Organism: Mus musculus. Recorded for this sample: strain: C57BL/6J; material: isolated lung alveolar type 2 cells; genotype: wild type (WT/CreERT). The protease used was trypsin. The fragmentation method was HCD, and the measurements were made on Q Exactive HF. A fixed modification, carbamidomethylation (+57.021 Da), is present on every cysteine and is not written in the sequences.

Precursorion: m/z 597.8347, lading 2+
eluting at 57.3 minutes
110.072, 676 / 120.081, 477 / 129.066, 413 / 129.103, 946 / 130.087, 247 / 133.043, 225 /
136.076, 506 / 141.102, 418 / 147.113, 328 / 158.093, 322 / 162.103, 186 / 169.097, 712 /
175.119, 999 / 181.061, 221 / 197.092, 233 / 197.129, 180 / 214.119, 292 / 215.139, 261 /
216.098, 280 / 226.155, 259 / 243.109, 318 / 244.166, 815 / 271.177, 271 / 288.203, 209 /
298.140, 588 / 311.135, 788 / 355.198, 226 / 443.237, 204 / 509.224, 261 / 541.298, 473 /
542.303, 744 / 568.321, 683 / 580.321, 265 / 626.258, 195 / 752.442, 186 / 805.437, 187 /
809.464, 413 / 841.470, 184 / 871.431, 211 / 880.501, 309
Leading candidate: NSLAGPLVGPGGR - 90%
Modified residues: none | Formula: C51H87N17O16 | Error: +2.7 ppm | Intensity explained: 24% | Bond coverage: 5 of 12 | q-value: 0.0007 | Protein: Dynein light chain Tctex-type 4 (Dynlt4, Q8CDY7) | Location: 63-75 | Protein's organism: Mus musculus | Neutral mass: 1193.655 Da | Order taken from the database: N1-L3, A4-L7, P10-G12
Matched peaks:
110.072, 676 "?" / 120.081, 477 "?" / 129.066, 413 "?" / 129.103, 946 "?" / 130.087, 247 "?" / 133.043, 225 "?" /
136.076, 506 "?" / 141.102, 418 "?" / 147.113, 328 "?" / 158.093, 322 "y1-NH3" / 162.103, 186 "?" / 169.097, 712 "?" /
175.119, 999 "y1" / 181.061, 221 "?" / 197.092, 233 "?" / 197.129, 180 "?" / 214.119, 292 "?" / 215.139, 261 "?" /
216.098, 280 "?" / 226.155, 259 "?" / 243.109, 318 "?" / 244.166, 815 "?" / 271.177, 271 "?" / 288.203, 209 "?" /
298.140, 588 "b3-NH3" / 311.135, 788 "?" / 355.198, 226 "?" / 443.237, 204 "y5" / 509.224, 261 "?" / 541.298, 473 "?" /
542.303, 744 "y6" / 568.321, 683 "?" / 580.321, 265 "?" / 626.258, 195 "?" / 752.442, 186 "b8" / 805.437, 187 "?" /
809.464, 413 "b9" / 841.470, 184 "?" / 871.431, 211 "?" / 880.501, 309 "y10"